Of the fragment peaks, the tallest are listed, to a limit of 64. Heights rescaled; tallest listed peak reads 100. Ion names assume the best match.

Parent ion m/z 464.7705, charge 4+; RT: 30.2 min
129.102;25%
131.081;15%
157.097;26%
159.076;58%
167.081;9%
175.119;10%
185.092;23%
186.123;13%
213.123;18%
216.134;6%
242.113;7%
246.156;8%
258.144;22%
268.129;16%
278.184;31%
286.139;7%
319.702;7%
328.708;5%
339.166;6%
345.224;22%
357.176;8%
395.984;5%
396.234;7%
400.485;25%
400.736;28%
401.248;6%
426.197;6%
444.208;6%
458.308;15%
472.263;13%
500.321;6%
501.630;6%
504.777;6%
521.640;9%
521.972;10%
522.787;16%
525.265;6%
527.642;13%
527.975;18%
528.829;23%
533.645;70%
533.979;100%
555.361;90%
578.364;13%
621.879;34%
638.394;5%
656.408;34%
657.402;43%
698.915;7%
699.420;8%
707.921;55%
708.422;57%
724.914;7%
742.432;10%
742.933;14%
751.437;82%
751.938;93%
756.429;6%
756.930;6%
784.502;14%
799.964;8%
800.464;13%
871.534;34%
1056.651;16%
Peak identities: 175.119: y_1; 246.156: y_2; 345.224: y_3; 458.308: y_4; 555.361: y_5; 278.184: y_5^2; 656.408: y_6; 328.708: y_6^2; 784.502: y_7; 871.534: y_8; 500.321: y_9^2; 1056.651: y_10; 528.829: y_10^2; 578.364: y_11^2; 621.879: y_12^2; 657.402: y_13^2; 707.921: y_14^2; 751.437: y_15^2; 799.964: y_16^2; 533.645: y_16^3; 400.485: y_16^4; 159.076: b_2; 258.144: b_3; 756.429: b_16^2; 638.394: y_6-H2O; 319.702: y_6-H2O^2; 698.915: y_14-H2O^2; 742.432: y_15-H2O^2; 525.265: b_6-H2O; 131.081: a_2; 129.102: internal-GV-CO; 157.097: internal-GV; 167.081: internal-PS-H2O; 185.092: internal-PS; 186.123: internal-GK; 216.134: internal-KS; 268.129: internal-PST-H2O; 286.139: internal-PST; 357.176: internal-PSTA; 401.248: internal-GKSK; 444.208: internal-PSTAS; 400.736: y_16^4 M+1; 533.979: y_16^3 M+1; 699.420: y_14-H2O^2 M+1; 708.422: y_14^2 M+1; 742.933: y_15-H2O^2 M+1; 751.938: y_15^2 M+1; 756.930: b_16^2 M+1; 800.464: y_16^2 M+1
Best match: TGVPSTASVGKSKTPLVAR, 99%
Elemental formula: C80H142N24O26; Monoisotopic mass: 1855.0527 Da; Intensity explained: 89%; Bonds covered: 17 of 18; Species: Homo sapiens; Precursor neutral mass: 1855.053 Da

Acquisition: The sample was prepared from Homo sapiens. Protein digestion was performed with trypsin. These are HCD spectra.